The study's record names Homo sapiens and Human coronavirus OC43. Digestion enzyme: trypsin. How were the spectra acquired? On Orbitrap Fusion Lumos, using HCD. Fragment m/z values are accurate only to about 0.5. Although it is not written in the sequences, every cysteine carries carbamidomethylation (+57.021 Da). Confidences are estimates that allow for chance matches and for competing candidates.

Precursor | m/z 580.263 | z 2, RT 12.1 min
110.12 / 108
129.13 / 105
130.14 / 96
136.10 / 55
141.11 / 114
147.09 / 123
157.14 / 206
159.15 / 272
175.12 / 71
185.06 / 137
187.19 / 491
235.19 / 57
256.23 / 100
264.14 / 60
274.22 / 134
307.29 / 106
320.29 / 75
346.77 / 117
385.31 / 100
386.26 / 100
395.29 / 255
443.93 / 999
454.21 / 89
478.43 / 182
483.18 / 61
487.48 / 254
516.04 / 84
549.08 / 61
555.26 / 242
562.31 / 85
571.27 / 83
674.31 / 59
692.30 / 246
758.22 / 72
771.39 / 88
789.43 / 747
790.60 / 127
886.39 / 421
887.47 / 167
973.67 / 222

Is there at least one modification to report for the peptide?
Modifications to report: none.

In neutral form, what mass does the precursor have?
M = (m/z − 1.00728) × 2 = 1158.511 Da.

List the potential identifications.
GESPPHTFCK (secure)

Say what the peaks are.
110.12 imm. H, 129.13 y1-H2O, 147.09 y1, 159.15 a2, 187.19 b2, 256.23 b3-H2O, 274.22 b3, 307.29 y2, 346.77 y5²⁺, 395.29 y6²⁺, 443.93 y7²⁺, 454.21 y3, 478.43 y8-H2O²⁺, 487.48 y8²⁺, 555.26 y4, 571.27 prec-H2O²⁺, 674.31 y5-H2O, 692.30 y5, 771.39 y6-H2O, 789.43 y6, 790.60 y6 M+1, 886.39 y7, 887.47 y7 M+1, 973.67 y8

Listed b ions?
b2 and b3.